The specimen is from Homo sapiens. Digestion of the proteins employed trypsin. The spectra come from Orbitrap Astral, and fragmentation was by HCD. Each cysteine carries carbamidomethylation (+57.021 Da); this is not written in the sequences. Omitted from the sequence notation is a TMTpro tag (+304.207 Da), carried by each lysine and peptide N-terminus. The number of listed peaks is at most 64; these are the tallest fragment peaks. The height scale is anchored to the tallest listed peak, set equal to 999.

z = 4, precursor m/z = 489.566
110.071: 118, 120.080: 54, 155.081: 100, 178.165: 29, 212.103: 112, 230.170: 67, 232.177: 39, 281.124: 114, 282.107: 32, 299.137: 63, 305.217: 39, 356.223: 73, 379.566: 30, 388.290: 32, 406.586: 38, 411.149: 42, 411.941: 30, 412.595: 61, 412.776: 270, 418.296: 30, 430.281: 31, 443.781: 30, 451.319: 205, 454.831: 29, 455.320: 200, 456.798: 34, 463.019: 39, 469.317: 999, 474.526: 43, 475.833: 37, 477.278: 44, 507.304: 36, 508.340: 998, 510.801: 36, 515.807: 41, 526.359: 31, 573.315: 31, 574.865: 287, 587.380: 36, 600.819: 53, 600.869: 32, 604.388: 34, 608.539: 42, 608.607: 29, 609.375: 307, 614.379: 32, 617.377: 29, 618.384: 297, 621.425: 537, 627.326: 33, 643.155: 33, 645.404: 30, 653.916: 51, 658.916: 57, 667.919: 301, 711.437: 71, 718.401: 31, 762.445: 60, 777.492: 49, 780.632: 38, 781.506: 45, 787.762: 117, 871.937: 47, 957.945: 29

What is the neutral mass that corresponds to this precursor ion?
1954.235 Da, where the mass equals 4 times (m/z − 1.00728).

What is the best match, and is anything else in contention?
SKLPNSVLGK
Confidence in the match: firm
Other contenders: none close

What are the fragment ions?
internal-PN 212.10 | internal-PNS-H2O 281.12 | internal-PNS 299.14 | b2++ 412.78 | y1 451.32 | b3++ 469.32 | y2 508.34 | b5++ 574.87 | y3-NH3 604.39 | b6-H2O++ 609.38 | b6++ 618.38 | y3 621.43 | b7-H2O++ 658.92 | b7++ 667.92

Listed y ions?
y1, y2 and y3.

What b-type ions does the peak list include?
b2, b3, b5, b6 and b7.